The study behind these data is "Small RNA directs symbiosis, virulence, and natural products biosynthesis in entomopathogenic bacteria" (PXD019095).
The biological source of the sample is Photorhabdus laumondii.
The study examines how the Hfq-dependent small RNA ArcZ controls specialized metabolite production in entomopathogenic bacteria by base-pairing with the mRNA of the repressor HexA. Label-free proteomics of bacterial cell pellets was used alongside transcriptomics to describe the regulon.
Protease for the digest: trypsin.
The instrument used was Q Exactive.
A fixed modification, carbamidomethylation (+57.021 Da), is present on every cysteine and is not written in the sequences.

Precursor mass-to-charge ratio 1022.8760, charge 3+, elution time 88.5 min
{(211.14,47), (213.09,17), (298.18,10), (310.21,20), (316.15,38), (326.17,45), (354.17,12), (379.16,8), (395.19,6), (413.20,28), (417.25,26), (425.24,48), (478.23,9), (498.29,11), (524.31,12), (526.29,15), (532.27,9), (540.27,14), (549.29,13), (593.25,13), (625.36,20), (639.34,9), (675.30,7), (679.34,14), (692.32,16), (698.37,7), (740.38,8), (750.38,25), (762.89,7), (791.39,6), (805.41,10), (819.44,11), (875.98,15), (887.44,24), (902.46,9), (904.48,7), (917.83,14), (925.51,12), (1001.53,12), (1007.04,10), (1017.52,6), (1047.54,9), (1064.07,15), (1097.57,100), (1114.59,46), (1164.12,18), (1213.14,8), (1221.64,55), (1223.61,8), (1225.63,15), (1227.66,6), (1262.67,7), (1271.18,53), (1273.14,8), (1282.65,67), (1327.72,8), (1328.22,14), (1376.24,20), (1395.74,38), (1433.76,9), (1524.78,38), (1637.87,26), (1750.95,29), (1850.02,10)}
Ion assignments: 417.25 y3, 532.27 y4, 679.34 y5, 750.38 y6, 887.44 y7, 1097.57 y9, 549.29 y9++, 1225.63 y10, 1282.65 y11, 1395.74 y12, 698.37 y12++, 1524.78 y13, 762.89 y13++, 1637.87 y14, 819.44 y14++, 1750.95 y15, 875.98 y15++, 1850.02 y16, 925.51 y16++, 1007.04 y17++, 1064.07 y18++, 1114.59 y19++, 1164.12 y20++, 1221.64 y21++, 1271.18 y22++, 1327.72 y23++, 1376.24 y24++, 917.83 y24+++, 1433.76 y25++, 316.15 b3, 413.20 b4, 526.29 b5, 625.36 b6, 740.38 b7, 1213.14 y21-NH3++, 1262.67 y22-NH3++, 395.19 b4-H2O, 498.29 a5, 211.14 int(PI), 213.09 int(DP), 310.21 int(PIV), 326.17 int(IDP), 379.16 int(TNY), 425.24 int(DPIV), 478.23 int(VTNY), 524.31 int(PIVDV), 1328.22 y23++ isotope
Best match: SIDPIVDVTNYVLLELGQPLHAFDLER (prob. 0.99)
PTMs: none
Formula: C140H220N34O43
Monoisotopic mass: 3065.6074 Da
Precursor mass error: -0.4 ppm
Cleavages seen: 22 of 26
Protein: Phenylalanine--tRNA ligase beta subunit (pheT, Q7N3Q1)
Position in protein: 245-271
Species: Photorhabdus laumondii
Precursor neutral mass: 3065.606 Da